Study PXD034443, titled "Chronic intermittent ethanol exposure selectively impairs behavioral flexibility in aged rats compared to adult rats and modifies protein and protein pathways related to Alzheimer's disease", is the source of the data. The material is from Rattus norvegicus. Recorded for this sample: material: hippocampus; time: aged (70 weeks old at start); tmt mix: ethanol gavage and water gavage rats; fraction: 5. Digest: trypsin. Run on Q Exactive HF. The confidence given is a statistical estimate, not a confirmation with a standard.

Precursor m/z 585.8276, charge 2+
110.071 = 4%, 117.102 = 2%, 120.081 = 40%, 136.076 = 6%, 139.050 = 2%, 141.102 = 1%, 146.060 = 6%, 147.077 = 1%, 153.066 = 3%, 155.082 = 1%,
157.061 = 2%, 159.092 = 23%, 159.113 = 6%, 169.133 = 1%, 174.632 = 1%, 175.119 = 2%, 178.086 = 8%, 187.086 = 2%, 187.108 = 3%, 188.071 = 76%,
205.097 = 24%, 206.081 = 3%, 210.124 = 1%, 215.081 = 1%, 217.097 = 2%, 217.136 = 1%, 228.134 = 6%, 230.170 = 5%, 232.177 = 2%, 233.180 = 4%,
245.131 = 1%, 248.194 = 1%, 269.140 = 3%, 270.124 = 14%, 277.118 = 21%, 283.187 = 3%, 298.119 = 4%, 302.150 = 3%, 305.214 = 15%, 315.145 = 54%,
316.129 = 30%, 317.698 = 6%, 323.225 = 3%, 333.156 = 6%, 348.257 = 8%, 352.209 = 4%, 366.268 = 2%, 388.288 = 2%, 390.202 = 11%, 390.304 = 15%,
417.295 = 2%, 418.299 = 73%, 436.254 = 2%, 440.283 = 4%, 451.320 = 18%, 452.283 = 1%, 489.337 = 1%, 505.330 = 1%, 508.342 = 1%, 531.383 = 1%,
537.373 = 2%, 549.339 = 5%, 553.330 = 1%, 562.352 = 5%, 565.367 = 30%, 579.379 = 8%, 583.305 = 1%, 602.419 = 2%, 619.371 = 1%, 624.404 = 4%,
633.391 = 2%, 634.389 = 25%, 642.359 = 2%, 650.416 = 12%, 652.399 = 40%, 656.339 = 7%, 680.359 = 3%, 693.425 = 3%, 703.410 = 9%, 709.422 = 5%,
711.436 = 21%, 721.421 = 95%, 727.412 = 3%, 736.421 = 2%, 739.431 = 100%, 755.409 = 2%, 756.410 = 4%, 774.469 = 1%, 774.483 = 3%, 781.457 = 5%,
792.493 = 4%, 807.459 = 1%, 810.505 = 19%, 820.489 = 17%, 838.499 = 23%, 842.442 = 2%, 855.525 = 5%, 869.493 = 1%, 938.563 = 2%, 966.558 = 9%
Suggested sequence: (+304.21)-IFSSVQW
How sure: 0.99
Modifications: a TMTpro tag on the N-terminus | Formula: C50[13C]7H84N10[15N]2O14 | Explained intensity: 66% | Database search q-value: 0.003 | Protein: (E3-independent) E2 ubiquitin-conjugating enzyme (Ube2o, A0A8I6A0W6) | Position in protein: 270-276 | Organism: Rattus norvegicus | Observed mass: 1169.641 Da | Cleavage: one end was not made by the enzyme | Residues the ladder does not order: none
Annotation:
mz,ion
120.081,immonium F
159.092,immonium W
159.113,internal SV-CO
187.086,y_1-H2O
187.108,internal SV
205.097,y_1
228.134,internal VQ
305.214,whole tag
315.145,y_2-H2O
316.129,y_2-NH3
333.156,y_2
390.304,a_1
418.299,b_1
537.373,a_2
565.367,b_2
624.404,a_3
634.389,b_3-H2O
652.399,b_3
711.436,a_4
721.421,b_4-H2O
739.431,b_4
810.505,a_5
820.489,b_5-H2O
838.499,b_5
938.563,a_6
966.558,b_6